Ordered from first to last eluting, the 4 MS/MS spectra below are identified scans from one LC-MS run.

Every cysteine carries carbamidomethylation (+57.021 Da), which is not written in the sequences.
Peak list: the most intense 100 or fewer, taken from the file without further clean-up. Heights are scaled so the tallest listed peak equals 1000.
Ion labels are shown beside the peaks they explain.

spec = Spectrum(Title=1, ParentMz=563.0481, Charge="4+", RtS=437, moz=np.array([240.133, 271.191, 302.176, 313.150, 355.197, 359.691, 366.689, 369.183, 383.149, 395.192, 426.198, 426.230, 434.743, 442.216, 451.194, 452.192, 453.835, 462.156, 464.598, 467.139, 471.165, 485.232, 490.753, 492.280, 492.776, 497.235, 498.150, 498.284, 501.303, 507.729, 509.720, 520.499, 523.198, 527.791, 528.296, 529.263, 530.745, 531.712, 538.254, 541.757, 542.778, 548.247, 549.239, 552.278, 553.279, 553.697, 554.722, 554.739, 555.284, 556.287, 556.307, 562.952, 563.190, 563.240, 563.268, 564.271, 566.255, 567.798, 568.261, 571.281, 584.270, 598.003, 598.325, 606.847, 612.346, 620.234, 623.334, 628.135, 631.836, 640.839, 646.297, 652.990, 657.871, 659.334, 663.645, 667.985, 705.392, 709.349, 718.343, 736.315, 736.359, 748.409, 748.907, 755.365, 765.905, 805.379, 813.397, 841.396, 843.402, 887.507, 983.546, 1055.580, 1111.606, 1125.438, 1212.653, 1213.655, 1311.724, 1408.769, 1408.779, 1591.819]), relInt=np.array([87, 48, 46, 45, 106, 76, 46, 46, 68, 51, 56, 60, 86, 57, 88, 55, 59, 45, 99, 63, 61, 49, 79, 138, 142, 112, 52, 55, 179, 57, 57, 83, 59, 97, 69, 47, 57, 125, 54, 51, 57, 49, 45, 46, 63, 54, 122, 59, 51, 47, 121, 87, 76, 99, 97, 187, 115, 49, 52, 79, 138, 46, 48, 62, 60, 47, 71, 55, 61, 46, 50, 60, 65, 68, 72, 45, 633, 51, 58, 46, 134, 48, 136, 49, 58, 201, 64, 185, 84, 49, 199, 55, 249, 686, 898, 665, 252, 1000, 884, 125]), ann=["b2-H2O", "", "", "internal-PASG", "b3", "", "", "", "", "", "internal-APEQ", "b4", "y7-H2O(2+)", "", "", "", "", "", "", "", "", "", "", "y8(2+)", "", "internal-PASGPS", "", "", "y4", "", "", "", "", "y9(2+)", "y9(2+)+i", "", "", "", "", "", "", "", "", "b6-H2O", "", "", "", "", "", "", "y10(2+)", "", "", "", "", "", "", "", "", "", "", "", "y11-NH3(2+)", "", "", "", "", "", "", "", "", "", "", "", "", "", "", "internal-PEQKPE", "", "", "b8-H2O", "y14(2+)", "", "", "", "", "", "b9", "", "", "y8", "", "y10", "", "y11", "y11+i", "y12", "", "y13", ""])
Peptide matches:
1) EKPASGPSSPVTGAPEQKPEKK (probable, 90%)
Protein match: Dihydrolipoyllysine-residue succinyltransferase (Amuc_1692, B2UM66)
Location: 93-114

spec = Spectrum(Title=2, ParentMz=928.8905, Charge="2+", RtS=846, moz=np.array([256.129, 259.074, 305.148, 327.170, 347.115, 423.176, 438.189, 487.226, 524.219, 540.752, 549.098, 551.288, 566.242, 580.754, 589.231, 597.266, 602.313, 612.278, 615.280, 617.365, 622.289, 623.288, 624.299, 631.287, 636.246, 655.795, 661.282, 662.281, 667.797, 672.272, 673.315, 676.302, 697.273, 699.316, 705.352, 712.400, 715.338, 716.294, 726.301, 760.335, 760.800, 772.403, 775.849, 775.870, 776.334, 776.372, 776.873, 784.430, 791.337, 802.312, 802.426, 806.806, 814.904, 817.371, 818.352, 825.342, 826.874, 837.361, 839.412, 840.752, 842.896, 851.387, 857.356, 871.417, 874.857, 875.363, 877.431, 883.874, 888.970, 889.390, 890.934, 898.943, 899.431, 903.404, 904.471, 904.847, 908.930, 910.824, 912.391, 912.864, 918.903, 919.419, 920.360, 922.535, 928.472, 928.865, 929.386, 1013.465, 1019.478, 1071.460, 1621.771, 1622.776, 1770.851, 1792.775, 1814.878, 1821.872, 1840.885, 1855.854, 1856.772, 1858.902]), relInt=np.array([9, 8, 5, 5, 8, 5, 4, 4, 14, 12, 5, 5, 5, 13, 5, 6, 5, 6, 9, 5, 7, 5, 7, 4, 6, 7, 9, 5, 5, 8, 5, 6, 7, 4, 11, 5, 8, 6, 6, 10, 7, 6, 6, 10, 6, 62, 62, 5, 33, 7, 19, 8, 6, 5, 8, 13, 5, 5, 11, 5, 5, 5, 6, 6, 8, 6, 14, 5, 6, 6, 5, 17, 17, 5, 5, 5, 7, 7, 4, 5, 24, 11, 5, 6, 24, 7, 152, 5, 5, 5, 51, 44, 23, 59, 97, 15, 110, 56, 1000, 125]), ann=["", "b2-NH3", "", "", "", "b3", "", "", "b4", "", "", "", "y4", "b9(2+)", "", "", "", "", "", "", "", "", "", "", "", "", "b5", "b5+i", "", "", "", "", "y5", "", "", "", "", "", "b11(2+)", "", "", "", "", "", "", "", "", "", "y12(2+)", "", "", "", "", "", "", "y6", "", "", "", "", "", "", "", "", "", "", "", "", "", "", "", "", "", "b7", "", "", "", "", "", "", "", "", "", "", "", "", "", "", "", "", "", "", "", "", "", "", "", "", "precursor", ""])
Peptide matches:
1) M[Oxidation]QFTHEIEQMCCVK (probable, 90%)
Protein match: NIF system FeS cluster assembly NifU N-terminal domain-containing protein (Amuc_1902, B2UNK0)
Location: 1-14

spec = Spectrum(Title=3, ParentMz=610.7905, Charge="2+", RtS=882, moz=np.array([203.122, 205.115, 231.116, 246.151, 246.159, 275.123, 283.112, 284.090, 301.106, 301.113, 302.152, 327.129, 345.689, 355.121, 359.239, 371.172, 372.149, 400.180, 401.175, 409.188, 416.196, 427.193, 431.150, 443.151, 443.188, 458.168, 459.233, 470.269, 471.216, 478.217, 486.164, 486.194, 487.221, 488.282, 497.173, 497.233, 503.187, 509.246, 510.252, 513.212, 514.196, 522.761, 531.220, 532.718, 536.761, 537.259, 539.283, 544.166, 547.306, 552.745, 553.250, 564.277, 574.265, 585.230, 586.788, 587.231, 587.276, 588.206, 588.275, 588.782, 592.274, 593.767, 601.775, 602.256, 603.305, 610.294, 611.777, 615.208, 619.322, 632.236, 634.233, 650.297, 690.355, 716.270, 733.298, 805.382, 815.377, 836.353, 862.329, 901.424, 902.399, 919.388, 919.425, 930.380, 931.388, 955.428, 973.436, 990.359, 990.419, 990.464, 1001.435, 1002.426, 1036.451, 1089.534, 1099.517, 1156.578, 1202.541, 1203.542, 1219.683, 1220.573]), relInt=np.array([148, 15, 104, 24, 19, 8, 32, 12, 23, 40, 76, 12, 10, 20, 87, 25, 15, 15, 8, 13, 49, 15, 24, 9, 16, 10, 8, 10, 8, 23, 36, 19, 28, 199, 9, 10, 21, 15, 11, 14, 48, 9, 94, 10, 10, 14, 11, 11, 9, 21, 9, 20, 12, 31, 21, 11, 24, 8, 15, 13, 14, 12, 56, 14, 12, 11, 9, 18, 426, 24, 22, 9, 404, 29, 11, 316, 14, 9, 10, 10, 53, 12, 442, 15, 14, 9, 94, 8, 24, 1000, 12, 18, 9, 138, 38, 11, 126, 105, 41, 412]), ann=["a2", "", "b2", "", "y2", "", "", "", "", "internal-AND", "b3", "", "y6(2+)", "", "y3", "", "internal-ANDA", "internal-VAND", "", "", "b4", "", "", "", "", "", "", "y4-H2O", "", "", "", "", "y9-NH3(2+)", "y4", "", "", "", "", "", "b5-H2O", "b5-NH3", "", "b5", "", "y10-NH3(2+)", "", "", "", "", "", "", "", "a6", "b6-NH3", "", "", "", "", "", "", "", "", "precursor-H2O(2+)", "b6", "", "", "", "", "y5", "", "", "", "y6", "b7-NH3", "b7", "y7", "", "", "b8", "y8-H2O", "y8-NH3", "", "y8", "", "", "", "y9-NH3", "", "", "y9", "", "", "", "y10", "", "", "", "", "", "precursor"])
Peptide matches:
1) MVANDAMELAR (confident, 99%)
Protein match: Ribosomal silencing factor RsfS (rsfS, B2UMY0)
Location: 1-11

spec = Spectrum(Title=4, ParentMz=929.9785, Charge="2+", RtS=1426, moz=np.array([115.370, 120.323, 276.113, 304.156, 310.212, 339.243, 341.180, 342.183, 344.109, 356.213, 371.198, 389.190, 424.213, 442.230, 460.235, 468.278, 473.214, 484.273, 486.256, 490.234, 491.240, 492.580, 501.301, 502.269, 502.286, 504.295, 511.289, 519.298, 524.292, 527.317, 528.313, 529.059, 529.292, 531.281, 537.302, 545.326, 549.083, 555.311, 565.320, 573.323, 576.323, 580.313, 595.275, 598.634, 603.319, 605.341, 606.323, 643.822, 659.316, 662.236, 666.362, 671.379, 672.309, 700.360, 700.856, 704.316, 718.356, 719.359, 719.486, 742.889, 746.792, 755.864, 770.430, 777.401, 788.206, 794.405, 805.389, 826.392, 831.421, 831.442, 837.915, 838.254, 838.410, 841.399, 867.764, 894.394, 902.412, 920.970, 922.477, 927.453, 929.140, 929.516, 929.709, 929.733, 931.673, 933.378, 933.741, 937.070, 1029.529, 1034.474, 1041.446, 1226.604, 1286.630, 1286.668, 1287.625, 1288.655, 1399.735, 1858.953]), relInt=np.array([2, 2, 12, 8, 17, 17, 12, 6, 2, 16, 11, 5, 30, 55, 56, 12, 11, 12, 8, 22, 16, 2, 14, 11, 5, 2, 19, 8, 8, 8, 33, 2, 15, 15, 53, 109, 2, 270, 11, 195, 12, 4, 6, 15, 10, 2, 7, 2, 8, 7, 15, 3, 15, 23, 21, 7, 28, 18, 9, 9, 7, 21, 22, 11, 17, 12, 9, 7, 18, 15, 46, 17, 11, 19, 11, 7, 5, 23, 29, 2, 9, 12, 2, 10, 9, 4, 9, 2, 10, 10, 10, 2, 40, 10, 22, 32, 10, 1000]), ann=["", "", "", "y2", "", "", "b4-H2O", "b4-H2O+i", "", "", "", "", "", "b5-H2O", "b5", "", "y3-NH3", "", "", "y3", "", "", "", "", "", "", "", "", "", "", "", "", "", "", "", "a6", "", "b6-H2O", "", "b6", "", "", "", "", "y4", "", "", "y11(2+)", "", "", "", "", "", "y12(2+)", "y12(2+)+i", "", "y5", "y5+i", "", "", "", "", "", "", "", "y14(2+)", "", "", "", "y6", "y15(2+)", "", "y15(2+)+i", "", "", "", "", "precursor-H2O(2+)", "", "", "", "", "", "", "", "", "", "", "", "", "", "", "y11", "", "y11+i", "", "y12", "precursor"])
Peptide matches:
1) LASSTLPDGSVLDLWER (probable, 90%)
Protein match: MnmC-like methyltransferase domain-containing protein (Amuc_0693, B2UPZ5)
Location: 7-23

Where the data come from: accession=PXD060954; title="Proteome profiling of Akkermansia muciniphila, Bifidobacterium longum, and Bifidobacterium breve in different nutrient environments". organism=Akkermansia muciniphila ATCC BAA-835. Conditions of this sample: strain: ATCC BAA-835; treatment: monoculture; medium: BHI base medium; material: cell pellet; time: 24 h. enzyme=trypsin. Instrument: timsTOF Pro.